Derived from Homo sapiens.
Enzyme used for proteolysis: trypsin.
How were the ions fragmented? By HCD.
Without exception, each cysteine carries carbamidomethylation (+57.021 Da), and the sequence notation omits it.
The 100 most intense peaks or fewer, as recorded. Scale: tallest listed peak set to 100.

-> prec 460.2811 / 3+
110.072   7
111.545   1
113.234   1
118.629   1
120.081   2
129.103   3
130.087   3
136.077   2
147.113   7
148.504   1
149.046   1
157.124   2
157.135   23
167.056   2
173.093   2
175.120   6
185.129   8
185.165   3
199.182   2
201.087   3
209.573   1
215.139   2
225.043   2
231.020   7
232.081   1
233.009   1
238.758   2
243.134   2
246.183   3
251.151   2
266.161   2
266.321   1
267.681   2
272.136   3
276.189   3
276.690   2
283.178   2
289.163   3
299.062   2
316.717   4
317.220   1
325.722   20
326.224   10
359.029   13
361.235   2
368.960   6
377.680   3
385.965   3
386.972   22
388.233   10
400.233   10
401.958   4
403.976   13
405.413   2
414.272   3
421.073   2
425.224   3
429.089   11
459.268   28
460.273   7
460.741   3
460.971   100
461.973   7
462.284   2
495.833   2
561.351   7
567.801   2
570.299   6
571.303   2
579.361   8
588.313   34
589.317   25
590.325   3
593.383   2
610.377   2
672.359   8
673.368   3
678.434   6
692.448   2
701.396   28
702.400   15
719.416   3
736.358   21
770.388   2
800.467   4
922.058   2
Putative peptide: HKLTVVLEAVNR
Probability correct: 99%
Elemental formula: C61H107N19O17; Error: +8.9 ppm; Matched intensity: 29%; Cleavages seen: 7 of 11; From protein: Gamma-parvin (PARVG, Q9HBI0); Protein's organism: Homo sapiens; Measured neutral mass: 1377.821 Da; Residues whose order the peaks leave open: H1-K2, L3-V5, E8-A9
Interpreted peaks:
110.07: imm(H)
175.12: y(1)
266.16: b(2)
272.14: y(2)-NH3
289.16: y(2)
361.24: b(3)-H2O
388.23: y(3)
462.28: b(4)-H2O
561.35: b(5)-H2O
570.30: y(5)-H2O
571.30: y(5)-H2O 13C
579.36: b(5)
588.31: y(5)
589.32: y(5) 13C
590.33: y(5) 13C2
678.43: b(6)
701.40: y(6)
702.40: y(6) 13C
800.47: y(7)